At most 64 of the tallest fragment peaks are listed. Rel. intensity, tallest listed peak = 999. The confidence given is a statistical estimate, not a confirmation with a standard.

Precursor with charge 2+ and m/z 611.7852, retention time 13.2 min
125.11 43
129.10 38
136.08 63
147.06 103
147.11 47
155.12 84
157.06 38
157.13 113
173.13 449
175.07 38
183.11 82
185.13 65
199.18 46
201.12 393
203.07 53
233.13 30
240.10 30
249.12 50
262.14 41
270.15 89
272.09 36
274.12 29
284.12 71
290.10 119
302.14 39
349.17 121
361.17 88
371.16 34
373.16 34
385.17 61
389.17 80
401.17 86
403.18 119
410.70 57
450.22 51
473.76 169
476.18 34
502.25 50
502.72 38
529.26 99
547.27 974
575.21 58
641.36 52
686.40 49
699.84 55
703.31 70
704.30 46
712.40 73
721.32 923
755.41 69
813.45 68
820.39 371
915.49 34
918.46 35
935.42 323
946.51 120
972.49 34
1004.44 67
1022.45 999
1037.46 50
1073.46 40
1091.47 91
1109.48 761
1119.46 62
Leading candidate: LSSDVC[+71.0371]PTSDK
P(correct): 90%
Bonds covered: 10 of 10 | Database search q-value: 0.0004 | From protein: Cation-independent mannose-6-phosphate receptor (IGF2R, P11717) | Location: 1265-1275 | Precursor neutral mass: 1221.556 Da | Order not fixed by the main ion series: none
Assignments: 147.11 [y1], 262.14 [y2], 349.17 [y3], 450.22 [y4], 547.27 [y5], 721.32 [y6], 820.39 [y7], 410.70 [y7^2], 935.42 [y8], 1022.45 [y9], 1109.48 [y10], 201.12 [b2], 403.18 [b4], 502.25 [b5], 129.10 [y1-H2O], 529.26 [y5-H2O], 703.31 [y6-H2O], 1004.44 [y9-H2O], 502.72 [y9-H2O^2], 1091.47 [y10-H2O], 183.11 [b2-H2O], 270.15 [b3-H2O], 385.17 [b4-H2O], 173.13 [a2], 157.06 [int. SS-H2O], 175.07 [int. SS], 203.07 [int. SD], 272.09 [int. SSD-H2O], 274.12 [int. VC[+71.0371]], 284.12 [int. SDV-H2O], 290.10 [int. SSD], 302.14 [int. SDV], 373.16 [int. C[+71.0371]PT], 389.17 [int. SSDV], 401.17 [int. PTSD], 476.18 [int. SDVC[+71.0371]]

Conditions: Sample species: Homo sapiens. The protein sample was treated with trypsin for digestion. The spectra come from Orbitrap Fusion Lumos, and fragmentation was by HCD.